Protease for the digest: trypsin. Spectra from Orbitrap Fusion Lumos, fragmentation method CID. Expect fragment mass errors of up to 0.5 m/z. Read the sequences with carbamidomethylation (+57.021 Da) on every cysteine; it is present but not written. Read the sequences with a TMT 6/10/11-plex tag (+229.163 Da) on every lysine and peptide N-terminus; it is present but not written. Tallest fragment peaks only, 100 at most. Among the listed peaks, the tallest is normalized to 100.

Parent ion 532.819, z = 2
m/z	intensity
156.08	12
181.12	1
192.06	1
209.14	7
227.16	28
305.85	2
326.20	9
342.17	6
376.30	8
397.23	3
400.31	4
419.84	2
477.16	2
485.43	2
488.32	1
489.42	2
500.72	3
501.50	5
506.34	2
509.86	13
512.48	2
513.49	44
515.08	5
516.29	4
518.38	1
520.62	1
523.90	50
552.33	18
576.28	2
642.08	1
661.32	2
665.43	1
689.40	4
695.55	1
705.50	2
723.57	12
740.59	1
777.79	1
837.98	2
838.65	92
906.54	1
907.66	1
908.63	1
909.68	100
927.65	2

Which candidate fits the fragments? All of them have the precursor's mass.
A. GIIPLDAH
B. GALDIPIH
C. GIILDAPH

The answer is A.

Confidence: confident
Peak annotations: y1+ 156.08; y2+ 227.16; y3+ 342.17; y5+ 552.33; b2+ 400.31; b3+ 513.49; b5+ 723.57; b6+ 838.65; b7+ 909.68; y2-H2O+ 209.14; precursor-H2O++ 523.90